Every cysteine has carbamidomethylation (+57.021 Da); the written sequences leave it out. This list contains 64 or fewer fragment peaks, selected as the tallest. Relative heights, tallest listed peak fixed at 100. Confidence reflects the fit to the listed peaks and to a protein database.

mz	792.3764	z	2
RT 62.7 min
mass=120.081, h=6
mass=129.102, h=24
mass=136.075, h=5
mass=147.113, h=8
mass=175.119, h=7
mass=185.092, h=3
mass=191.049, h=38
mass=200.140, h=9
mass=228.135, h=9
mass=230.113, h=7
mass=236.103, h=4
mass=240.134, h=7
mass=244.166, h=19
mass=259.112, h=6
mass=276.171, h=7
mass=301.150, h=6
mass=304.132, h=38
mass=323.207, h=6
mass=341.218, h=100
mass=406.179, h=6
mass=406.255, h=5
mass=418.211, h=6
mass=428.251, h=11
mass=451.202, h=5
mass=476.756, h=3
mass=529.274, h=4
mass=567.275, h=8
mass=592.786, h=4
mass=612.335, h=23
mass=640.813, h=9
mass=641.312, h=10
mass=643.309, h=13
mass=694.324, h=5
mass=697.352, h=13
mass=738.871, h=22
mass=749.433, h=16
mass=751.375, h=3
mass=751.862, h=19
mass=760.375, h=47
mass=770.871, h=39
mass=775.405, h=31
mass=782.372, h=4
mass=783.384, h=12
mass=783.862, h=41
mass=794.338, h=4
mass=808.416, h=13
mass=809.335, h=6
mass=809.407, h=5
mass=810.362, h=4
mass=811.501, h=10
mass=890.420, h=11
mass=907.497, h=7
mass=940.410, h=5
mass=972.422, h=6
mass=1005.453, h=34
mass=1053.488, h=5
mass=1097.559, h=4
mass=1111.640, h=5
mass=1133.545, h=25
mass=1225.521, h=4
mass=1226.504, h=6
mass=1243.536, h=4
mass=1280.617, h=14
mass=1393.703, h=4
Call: [Carbamyl]-M[Oxidation]LFKDDYPSSPPK
Chance of being right: 99%
Modifications: carbamylation on the N-terminus and oxidation on M1 | Precursor mass error: +2.8 ppm | Precursor neutral mass: 1582.738 Da | Order not fixed by the main ion series: P8-S9
Fragment matches:
120.081 → immonium F
129.102 → y1-H2O
136.075 → immonium Y
147.113 → y1
185.092 → int. PS
191.049 → b1
240.134 → b2-CH4SO
244.166 → y2
276.171 → int. FK
304.132 → b2
323.207 → y3-H2O
341.218 → y3
428.251 → y4
451.202 → b3
567.275 → y10++
612.335 → y6
640.813 → y11++
641.312 → y11++ 13C
694.324 → b5
697.352 → y12++
760.375 → precursor-CH4SO++
775.405 → y7
783.862 → precursor-NH3++
890.420 → y8
972.422 → b7
1005.453 → y9
1133.545 → y10
1225.521 → b10-H2O
1226.504 → b10-NH3
1243.536 → b10
1280.617 → y11
1393.703 → y12

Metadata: The sample analysed here came from Homo sapiens. The proteins were cleaved with trypsin. The technique used to fragment the peptides was HCD.